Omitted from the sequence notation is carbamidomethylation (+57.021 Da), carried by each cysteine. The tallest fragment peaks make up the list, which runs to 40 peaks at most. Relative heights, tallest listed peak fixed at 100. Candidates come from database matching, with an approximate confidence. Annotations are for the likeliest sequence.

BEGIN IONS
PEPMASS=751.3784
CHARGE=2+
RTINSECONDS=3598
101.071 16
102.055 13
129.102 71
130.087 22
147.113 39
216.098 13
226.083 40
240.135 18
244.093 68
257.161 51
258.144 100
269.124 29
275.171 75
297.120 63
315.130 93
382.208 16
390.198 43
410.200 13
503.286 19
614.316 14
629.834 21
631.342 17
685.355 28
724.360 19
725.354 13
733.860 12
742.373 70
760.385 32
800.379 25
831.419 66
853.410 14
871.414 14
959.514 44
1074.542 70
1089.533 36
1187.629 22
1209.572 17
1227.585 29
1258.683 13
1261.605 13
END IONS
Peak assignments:
258.14	y2-NH3
315.13	b3
275.17	y2
129.10	y1-H2O
742.37	parent-H2O++
1074.54	y9
244.09	b2
831.42	y7
297.12	b3-H2O
257.16	y2-H2O
959.51	y8
226.08	b2-H2O
147.11	y1
1227.59	b11
130.09	y1-NH3
1187.63	y10
629.83	y11++
1209.57	b11-H2O
101.07	imm Q
410.20	b4-H2O
216.10	a2
102.06	a1
Rank 1: ENALDKGEQLEQK (prob. 99%)
Modifications: none; Chemical formula: C62H104N18O25; Error: +0.2 ppm; Matched intensity: 73%; Protein match: Tropomyosin (DPMN_114642, A0A9D4QRY0)

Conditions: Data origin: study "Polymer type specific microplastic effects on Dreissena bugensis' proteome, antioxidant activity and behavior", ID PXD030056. Organism of origin: Dreissena rostriformis bugensis. Conditions of this sample: material: digestive gland. Protease used: trypsin. Measured on Q Exactive HF-X.